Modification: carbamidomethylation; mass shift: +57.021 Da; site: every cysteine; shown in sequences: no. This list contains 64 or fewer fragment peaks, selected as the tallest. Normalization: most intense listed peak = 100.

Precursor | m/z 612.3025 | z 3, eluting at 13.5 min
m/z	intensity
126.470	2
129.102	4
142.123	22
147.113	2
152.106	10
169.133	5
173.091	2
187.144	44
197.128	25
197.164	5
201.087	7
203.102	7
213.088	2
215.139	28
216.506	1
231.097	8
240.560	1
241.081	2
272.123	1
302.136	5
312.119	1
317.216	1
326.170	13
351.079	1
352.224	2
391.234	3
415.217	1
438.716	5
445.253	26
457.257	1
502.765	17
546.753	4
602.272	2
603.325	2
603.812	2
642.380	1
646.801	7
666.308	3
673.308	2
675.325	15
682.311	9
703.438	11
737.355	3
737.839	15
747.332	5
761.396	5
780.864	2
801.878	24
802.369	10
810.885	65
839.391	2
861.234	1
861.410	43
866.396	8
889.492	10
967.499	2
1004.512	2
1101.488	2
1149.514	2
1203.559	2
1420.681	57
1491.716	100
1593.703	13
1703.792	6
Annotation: {"129.10": "y1-H2O+", "147.11": "y1+", "173.09": "internal EA-CO", "187.14": "a2+", "197.13": "b2-H2O+", "201.09": "internal EA", "203.10": "internal TE-CO", "213.09": "internal TE-H2O", "215.14": "b2+", "231.10": "internal TE", "272.12": "internal EAA", "302.14": "internal TEA", "326.17": "b3-H2O+", "352.22": "y5++", "391.23": "y3+", "415.22": "b4+", "445.25": "y7++", "502.77": "y8++", "675.33": "y11++", "703.44": "y5+", "737.36": "y13-H2O++", "801.88": "y14-H2O++", "802.37": "y14-NH3++", "810.89": "y14++", "861.41": "y15++", "889.49": "y7+", "1420.68": "y12+", "1491.72": "y13+", "1703.79": "y15-H2O+"}
Peptide call: LTEAAETDDGERRPFK
Reliability: almost certain
Error: -0.0 ppm | Share of listed intensity explained: 78% | Bond coverage: 10 of 15 | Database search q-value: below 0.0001 | Organism: Sordaria macrospora | Order taken from the database: E6-D8, G10-E11, P14-F15

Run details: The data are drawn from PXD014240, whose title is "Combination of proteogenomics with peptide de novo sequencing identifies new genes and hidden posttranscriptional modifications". Taxon: Sordaria macrospora. Sample details: strain: R19027 (wild type); genotype: wild type; genome: PRJNA391581; material: mycelium; time: 7 days; medium: BMM liquid medium; method: trypsin digestion, pH 8. The digesting enzyme was trypsin.